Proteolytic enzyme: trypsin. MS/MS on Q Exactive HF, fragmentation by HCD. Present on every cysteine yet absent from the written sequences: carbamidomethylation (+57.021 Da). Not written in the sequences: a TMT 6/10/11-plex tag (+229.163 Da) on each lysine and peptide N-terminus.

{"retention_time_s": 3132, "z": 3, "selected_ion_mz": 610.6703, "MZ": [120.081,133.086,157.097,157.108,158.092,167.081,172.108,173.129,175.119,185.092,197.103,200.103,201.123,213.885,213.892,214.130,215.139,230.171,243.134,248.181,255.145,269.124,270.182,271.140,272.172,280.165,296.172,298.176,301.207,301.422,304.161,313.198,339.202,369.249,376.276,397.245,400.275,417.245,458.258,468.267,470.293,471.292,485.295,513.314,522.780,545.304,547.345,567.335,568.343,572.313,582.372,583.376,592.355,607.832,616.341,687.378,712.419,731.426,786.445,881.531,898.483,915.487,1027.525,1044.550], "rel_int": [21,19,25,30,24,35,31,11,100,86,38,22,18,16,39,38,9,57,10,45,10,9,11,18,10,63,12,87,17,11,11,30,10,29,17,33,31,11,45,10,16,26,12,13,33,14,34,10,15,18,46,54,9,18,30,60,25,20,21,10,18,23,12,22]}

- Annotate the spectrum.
    175.119 y1 +R
  304.161 y2 +E
  417.245 y3 +L
  545.304 y4 +Q
  616.341 y5 +A
  687.378 y6 +A
  786.445 y7 +V
  915.487 y8 +E
  458.258 b6 2+
  1044.550 b7 +E
  522.780 b7 2+
  572.313 b8 2+ +V
  607.832 b9 2+ +A
  157.108 y1-H2O
  158.092 y1-NH3
  470.293 b2-NH3
  583.376 b3-NH3
  712.419 b4-NH3
  898.483 b6-NH3
  1027.525 b7-NH3
  271.140 AAQ internal
  230.171 whole tag

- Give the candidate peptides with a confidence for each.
  1. TRLEADEVAAQLER: almost certain

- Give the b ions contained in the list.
  b6, b7, b8 and b9.